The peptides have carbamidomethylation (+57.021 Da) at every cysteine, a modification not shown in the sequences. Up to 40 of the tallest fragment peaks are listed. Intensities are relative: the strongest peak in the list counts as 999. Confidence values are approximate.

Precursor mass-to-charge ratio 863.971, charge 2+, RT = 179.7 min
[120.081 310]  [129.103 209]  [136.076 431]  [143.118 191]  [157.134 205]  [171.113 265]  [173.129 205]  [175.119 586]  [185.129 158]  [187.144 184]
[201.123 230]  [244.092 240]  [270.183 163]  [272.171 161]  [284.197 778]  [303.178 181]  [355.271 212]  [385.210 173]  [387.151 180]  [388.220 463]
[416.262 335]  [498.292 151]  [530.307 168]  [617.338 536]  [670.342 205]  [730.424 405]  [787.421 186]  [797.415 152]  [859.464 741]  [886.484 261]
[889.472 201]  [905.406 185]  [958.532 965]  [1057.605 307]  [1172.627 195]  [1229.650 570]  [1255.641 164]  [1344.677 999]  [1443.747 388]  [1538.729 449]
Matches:
* IGIVDGDVVELSNLQR | 0.99
Calculated monoisotopic mass: 1725.9261 Da
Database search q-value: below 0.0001
Matched peaks:
* 1344.68 = y(12)
* 958.53 = y(8)
* 284.20 = b(3)
* 859.46 = y(7)
* 175.12 = y(1)
* 1229.65 = y(11)
* 617.34 = y(5)
* 730.42 = y(6)
* 1443.75 = y(13)
* 416.26 = y(3)
* 1057.61 = y(9)
* 171.11 = b(2)
* 201.12 = LS internal
* 670.34 = b(7)
* 173.13 = LS-CO internal
* 1172.63 = y(10)
* 143.12 = a(2)
* 303.18 = y(2)
* 387.15 = VDGD internal
* 385.21 = GIVD internal
* 530.31 = y(4)
* 270.18 = GIV internal
* 498.29 = b(5)

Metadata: Sample conditions: organism: Synechococcus; treatment: cyanophage infection. Digestion enzyme: trypsin. The spectra come from Q Exactive, and fragmentation was by HCD.